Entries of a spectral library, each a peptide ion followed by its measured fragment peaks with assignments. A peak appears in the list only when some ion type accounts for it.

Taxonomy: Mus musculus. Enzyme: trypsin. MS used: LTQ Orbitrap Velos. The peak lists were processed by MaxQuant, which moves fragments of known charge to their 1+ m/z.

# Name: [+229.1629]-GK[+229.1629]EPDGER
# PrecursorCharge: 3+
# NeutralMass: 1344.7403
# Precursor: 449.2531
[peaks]
158.094 / 2% y(1)-NH3
175.120 / 7% y(1)
230.172 / 1% whole tag
361.187 / 13% y(3)
573.270 / 3% y(5)
773.500 / 4% b(3)
985.581 / 13% b(5)
1042.605 / 2% b(6)
1143.653 / 2% a(7)
1171.644 / 7% b(7)
1345.760 / 100% precursor
$$$$
Estimated probability: 98%

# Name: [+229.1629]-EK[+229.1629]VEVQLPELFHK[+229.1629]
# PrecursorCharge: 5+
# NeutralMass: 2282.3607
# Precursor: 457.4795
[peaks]
101.070 / 8% imm Q
227.101 / 9% int PE
257.168 / 6% y(2)++
330.700 / 3% y(3)++
340.186 / 10% int LPE
376.271 / 8% y(1)
387.248 / 6% y(4)++
451.768 / 7% y(5)++
513.328 / 21% y(2)
577.346 / 4% b(6)-H2O++
612.348 / 10% y(8)-NH3++
660.395 / 10% y(3)
661.381 / 3% y(9)-H2O++
773.472 / 5% y(4)
815.530 / 12% b(3)
944.573 / 46% b(4)
999.575 / 100% y(6)
1043.642 / 47% b(5)
1112.655 / 7% y(7)
1171.700 / 58% b(6)
$$$$
Estimated probability: 99%

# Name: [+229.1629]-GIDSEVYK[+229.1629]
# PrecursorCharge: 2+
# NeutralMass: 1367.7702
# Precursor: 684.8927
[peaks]
136.076 / 8% imm Y
230.171 / 82% whole tag
259.198 / 4% a(1)
287.192 / 20% b(1)
332.109 / 2% int DSE
372.281 / 13% a(2)
376.277 / 28% y(1)
400.277 / 10% b(2)
515.304 / 54% b(3)
539.341 / 23% y(2)
602.338 / 8% b(4)
638.413 / 16% y(3)
675.895 / 3% precursor-H2O++
676.387 / 3% precursor-NH3++
703.383 / 14% a(5)
731.380 / 44% b(5)
767.454 / 3% y(4)
802.451 / 7% a(6)
830.448 / 18% b(6)
854.486 / 34% y(5)
969.517 / 12% y(6)
993.513 / 14% b(7)
1368.781 / 100% precursor
$$$$
Estimated probability: 99%